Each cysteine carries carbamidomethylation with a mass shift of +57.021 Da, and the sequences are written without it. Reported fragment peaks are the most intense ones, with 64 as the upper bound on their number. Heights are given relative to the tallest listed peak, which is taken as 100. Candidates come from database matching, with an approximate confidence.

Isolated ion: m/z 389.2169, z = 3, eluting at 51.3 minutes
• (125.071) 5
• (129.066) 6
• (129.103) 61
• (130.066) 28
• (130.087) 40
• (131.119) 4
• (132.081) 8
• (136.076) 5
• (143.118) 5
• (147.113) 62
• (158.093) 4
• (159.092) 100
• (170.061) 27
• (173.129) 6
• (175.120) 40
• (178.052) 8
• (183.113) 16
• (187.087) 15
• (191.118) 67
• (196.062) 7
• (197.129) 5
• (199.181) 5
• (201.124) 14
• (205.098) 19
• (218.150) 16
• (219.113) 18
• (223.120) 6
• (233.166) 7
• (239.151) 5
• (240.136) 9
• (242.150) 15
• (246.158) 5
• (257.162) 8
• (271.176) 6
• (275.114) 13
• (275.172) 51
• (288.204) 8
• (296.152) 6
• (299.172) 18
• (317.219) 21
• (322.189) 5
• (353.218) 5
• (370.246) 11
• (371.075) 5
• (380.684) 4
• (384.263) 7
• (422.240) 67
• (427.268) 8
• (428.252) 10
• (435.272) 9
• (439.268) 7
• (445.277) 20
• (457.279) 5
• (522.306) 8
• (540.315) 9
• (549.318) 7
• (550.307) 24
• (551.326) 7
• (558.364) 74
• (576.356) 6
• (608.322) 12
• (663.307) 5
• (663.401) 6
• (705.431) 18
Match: KQLSTWFGAK 99%
Elemental formula: C55H84N14O14
Calculated monoisotopic mass: 1164.6291 Da
Precursor error: -0.2 ppm
Share of listed intensity explained: 44%
Backbone bonds with an ion: 8 of 9
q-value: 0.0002
Protein match: Amine oxidase domain-containing protein (CHLRE_12g560900v5, A0A2K3D5G7)
Residues: 393-402
Organism: Chlamydomonas reinhardtii
Assignments: 129.10 is y(1)-H2O+; 130.09 is y(1)-NH3+; 147.11 is y(1)+; 159.09 is imm(W); 201.12 is y(2)-NH3+; 218.15 is y(2)+; 239.15 is b(2)-H2O+; 240.14 is b(2)-NH3+; 257.16 is b(2)+; 275.17 is y(3)+; 296.15 is y(5)-NH3++; 353.22 is b(3)-NH3+; 370.25 is b(3)+; 422.24 is y(4)+; 439.27 is b(4)-H2O+; 457.28 is b(4)+; 540.32 is b(5)-H2O+; 608.32 is y(5)+

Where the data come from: The sample was obtained from Chlamydomonas reinhardtii. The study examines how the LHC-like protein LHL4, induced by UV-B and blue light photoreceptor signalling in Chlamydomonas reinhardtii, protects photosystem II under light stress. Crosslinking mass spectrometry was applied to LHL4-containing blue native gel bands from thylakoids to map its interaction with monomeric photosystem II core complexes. Enzymatic digestion was performed using trypsin. Note that the instrument was Orbitrap Exploris 480.